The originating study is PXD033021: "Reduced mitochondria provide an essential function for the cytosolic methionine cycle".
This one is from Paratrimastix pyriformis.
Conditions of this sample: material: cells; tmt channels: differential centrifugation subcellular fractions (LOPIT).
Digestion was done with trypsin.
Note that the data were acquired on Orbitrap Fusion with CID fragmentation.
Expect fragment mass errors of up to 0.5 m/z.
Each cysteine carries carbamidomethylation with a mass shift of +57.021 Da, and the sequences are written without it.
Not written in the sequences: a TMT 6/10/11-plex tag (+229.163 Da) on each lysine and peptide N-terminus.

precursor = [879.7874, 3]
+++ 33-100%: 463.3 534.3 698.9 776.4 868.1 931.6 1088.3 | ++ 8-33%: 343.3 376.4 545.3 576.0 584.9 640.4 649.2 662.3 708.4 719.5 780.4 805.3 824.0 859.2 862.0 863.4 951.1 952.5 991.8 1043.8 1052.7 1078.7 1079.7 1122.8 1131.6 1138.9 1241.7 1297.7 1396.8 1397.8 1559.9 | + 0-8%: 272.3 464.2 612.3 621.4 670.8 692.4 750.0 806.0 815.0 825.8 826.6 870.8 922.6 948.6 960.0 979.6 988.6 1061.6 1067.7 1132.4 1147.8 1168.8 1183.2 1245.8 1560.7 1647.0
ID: TTIM[+15.9949]IFDTEVYSNTGGQASK
Est. probability: 99%
Next best: none
Molecular formula: C109[13C]8H187N25[15N]2O39S | Mass error: -0.2 ppm | Share of listed intensity explained: 73% | Backbone bonds with an ion: 16 of 19 | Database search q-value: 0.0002 | Protein: Pyruvate:ferredoxin oxidoreductase (PAPYR_7937, A0ABQ8UEB4) | Residues: 1009-1028 | Residues whose order the peaks leave open: T1-I3, N13-T14
Annotated peaks: 1088.3 -> b18++, 931.6 -> b14++, 463.3 -> y2, 698.9 -> b10++, 534.3 -> y3, 776.4 -> y6, 1396.8 -> b10, 1078.7 -> y9, 780.4 -> b11++, 376.4 -> y1, 951.1 -> b15-H2O++, 1559.9 -> b11, 1297.7 -> b9, 1043.8 -> b17-H2O++, 719.5 -> y5, 1052.7 -> b17++, 1397.8 -> b10 iso1, 1241.7 -> y10, 952.5 -> b6, 1079.7 -> y9 iso1, 824.0 -> b12++, 991.8 -> y8, 805.3 -> b5, 584.9 -> b8++, 1131.6 -> b19++, 545.3 -> b3, 1122.8 -> b19-H2O++, 1647.0 -> b12, 670.8 -> y11++, 1061.6 -> y9-NH3, 612.3 -> y10-H2O++, 988.6 -> b16++, 979.6 -> b16-H2O++, 922.6 -> b14-H2O++, 621.4 -> y10++, 692.4 -> b4, 960.0 -> b15++, 1168.8 -> b8, 1067.7 -> b7, 464.2 -> y2 iso1, 815.0 -> b12-H2O++, 1560.7 -> b11 iso1